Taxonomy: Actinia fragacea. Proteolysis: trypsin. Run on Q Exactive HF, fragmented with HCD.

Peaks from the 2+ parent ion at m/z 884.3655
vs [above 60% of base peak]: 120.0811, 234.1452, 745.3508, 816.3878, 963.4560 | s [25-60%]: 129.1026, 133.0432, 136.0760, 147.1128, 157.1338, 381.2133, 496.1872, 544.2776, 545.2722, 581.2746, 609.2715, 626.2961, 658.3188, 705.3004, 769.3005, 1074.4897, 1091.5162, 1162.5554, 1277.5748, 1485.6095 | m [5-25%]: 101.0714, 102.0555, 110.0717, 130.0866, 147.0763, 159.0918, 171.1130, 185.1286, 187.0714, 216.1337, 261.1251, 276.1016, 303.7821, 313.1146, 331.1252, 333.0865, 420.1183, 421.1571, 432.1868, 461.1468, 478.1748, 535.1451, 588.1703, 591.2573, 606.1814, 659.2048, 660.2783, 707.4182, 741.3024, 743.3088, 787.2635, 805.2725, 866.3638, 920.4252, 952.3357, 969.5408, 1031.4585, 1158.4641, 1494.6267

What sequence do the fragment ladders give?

The precursor, m/z 884.3655 with charge state 2+, has neutral mass 1766.716 Da.

y-ion series, C-terminus onward, starting at 19.018 (water plus a proton):
y1 147.1128: +128.0950 = K
y2 234.1452: +87.0324 = S
y3 381.2133: +147.0681 = F
y4 544.2776: +163.0643 = Y
y5 658.3188: +114.0412 = N
y6 745.3508: +87.0320 = S
y7 816.3878: +71.0370 = A
y8 963.4560: +147.0682 = F
y9 1091.5162: +128.0602 = Q
y10 1162.5554: +71.0392 = A
y11 1277.5748: +115.0194 = D
y13 1494.6267: +217.0519 = a gap that fits C(+57.02) + G (order open)
Difference between MH+ and the last y ion: 273.10 = a gap that fits C(+57.02) + L/I, or S + W (order open)

b ions read from the N-terminal end; the starting point is a proton (1.007):
b 187.0714: +186.0641 = a gap that fits W, or A + D, or E + G (order open)
b 331.1252: +144.0538 = a gap that fits G + S (order open)
b 606.1814: +275.0562 = a gap that fits C(+57.02) + D (order open)
b 805.2725: +199.0911 = a gap that fits A + Q (order open)
b 952.3357: +147.0632 = F

b 187.0714 plus y 1494.6267 differs from the neutral mass plus two protons by 87.03 = S
b 331.1252 plus y 1494.6267 differs from the neutral mass plus two protons by 57.02 = G
b 331.1252 plus y 1277.5748 differs from the neutral mass plus two protons by 160.03 = C(+57.02)

These steps get as far as [186.0641]SGC[Carbamidomethyl]DAQFASNYFSK, leaving the gaps open.

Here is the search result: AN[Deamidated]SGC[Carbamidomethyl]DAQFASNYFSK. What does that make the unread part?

Gap 186.0641 -> AN[Deamidated] (186.064)
Whole peptide: calculated 1766.721 Da, measured 1766.716.

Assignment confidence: very high
Annotation:
ion	m/z
imm. Q	101.0714
imm. F	120.0811
y1-H2O	129.1026
y1-NH3	130.0866
imm. C(cam)	133.0432
imm. Y	136.0760
y1	147.1128
b2	187.0714
y2-H2O	216.1337
y2	234.1452
b4-H2O	313.1146
b4	331.1252
int(GC[Carbamidomethyl]D)	333.0865
y3	381.2133
int(N[Deamidated]SGC[Carbamidomethyl])	420.1183
y4	544.2776
b6-H2O	588.1703
b6	606.1814
y5	658.3188
b7-H2O	659.2048
y6	745.3508
b8-H2O	787.2635
b8	805.2725
y7	816.3878
b9	952.3357
y8	963.4560
y9-NH3	1074.4897
y9	1091.5162
y10	1162.5554
y11	1277.5748
y13	1494.6267